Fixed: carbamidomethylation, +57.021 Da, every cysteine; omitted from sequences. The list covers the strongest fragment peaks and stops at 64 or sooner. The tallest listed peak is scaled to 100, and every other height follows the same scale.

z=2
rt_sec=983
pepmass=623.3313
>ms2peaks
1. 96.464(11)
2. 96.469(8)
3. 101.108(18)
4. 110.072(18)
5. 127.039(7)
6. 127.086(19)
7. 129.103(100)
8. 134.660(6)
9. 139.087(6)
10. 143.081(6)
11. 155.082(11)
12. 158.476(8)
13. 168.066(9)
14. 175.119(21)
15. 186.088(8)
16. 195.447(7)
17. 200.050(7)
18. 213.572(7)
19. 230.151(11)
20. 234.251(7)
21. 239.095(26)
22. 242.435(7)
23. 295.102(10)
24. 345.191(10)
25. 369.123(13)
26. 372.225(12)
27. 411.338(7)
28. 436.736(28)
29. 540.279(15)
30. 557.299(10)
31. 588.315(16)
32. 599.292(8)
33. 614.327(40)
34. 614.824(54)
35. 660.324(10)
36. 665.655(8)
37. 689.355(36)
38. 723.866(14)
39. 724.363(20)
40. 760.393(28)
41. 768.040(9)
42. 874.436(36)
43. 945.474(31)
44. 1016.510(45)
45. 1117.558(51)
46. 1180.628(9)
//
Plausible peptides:
  KTAANATAAAAER - almost certain
Mods: none; Monoisotopic mass: 1244.6473 Da; Precursor mass error: +0.6 ppm; Backbone bonds with an ion: 8 of 12; Neutral mass: 1244.648 Da
Interpreted peaks: a_1 at 101.11 | internal AA at 143.08 | y_1 at 175.12 | internal AN at 186.09 | b_2 at 230.15 | b_4 at 372.23 | b_6-NH3 at 540.28 | b_6 at 557.30 | y_6 at 588.32 | precursor-H2O^2 at 614.33 | precursor-NH3^2 at 614.82 | y_7 at 689.36 | y_8 at 760.39 | y_9 at 874.44 | y_10 at 945.47 | y_11 at 1016.51 | y_12 at 1117.56

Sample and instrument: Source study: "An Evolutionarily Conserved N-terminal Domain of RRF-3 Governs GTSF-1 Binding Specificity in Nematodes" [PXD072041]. Species listed for the study: Caenorhabditis briggsae and Pristionchus pacificus. Experimental condition: material: whole animals (gravid adults); genotype: wild type; treatment: IgG control (rabbit IgG); time: adult; extract: immunoprecipitation. enzyme=trypsin. The measurements used Q Exactive Plus as the mass spectrometer and HCD for fragmentation.